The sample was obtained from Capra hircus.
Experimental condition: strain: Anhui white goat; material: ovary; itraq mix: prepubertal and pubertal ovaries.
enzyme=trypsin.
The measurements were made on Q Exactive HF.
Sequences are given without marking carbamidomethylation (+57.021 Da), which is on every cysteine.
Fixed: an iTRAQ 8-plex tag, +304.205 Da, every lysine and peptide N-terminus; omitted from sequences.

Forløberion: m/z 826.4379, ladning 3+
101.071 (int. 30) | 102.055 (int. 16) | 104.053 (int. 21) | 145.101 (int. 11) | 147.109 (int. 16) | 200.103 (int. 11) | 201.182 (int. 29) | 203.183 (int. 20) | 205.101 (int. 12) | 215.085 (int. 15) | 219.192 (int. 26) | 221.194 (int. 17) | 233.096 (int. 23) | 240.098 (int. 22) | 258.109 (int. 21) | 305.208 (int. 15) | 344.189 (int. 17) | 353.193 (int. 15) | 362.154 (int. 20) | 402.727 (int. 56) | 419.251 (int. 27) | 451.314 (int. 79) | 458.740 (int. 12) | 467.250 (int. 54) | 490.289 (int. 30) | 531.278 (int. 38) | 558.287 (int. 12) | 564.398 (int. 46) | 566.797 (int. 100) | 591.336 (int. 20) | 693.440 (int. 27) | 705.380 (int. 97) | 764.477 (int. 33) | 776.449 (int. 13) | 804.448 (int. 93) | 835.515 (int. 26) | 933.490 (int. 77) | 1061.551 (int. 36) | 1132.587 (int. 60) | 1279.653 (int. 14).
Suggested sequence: NATNVEQAFMTMAAEIK 0.99
PTMs: only the fixed ones
Elemental formula: C93[13C]14H177N27[15N]2O33S2
Theoretical neutral mass: 2476.2915 Da
Error: +0.1 ppm
Intensity explained: 66%
Bond coverage: 14 of 16
Measured neutral mass: 2476.292 Da
Fragment matches: 451.31: y1, 564.40: y2, 693.44: y3, 764.48: y4, 835.52: y5, 419.25: b1, 490.29: b2, 591.34: b3, 705.38: b4, 804.45: b5, 933.49: b6, 1061.55: b7, 1132.59: b8, 1279.65: b9, 776.45: a5, 200.10: QA internal, 205.10: MT-CO internal, 215.09: MT-H2O internal, 233.10: MT internal, 240.10: EQ-H2O internal, 258.11: EQ internal, 101.07: immonium Q, 102.06: immonium E, 104.05: immonium M, 305.21: whole tag